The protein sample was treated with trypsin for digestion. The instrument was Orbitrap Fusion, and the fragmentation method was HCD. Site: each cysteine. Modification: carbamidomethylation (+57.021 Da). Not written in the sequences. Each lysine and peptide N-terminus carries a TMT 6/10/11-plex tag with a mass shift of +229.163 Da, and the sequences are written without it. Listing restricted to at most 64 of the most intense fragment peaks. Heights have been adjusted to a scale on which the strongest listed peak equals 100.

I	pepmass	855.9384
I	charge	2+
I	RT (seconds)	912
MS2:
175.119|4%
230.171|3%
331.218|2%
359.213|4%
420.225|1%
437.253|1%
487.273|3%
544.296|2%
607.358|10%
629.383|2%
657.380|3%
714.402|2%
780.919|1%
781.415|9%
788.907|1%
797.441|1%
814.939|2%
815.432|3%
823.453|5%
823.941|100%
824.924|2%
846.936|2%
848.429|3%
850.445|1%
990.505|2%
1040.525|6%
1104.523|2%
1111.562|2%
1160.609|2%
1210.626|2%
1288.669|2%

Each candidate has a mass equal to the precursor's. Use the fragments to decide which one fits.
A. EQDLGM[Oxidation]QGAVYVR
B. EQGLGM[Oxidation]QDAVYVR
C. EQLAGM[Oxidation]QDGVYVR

Best fit: B
How many b and y ions does each candidate match? 6 for A, 10 for B and 4 for C.

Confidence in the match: 0.99
Fragment matches:
mz,ion
175.119,y1
230.171,intact tag
331.218,a1
359.213,b1
420.225,y3-NH3
437.253,y3
487.273,b2
544.296,b3
607.358,y5
629.383,a4
657.380,b4
714.402,b5
797.441,b6-CH4SO
823.941,p-CH4SO++
846.936,p-H2O++
850.445,y7
990.505,y9-CH4SO
1040.525,b8-CH4SO
1104.523,b8
1111.562,b9-CH4SO
1160.609,y11-CH4SO
1210.626,b10-CH4SO
1288.669,y12-CH4SO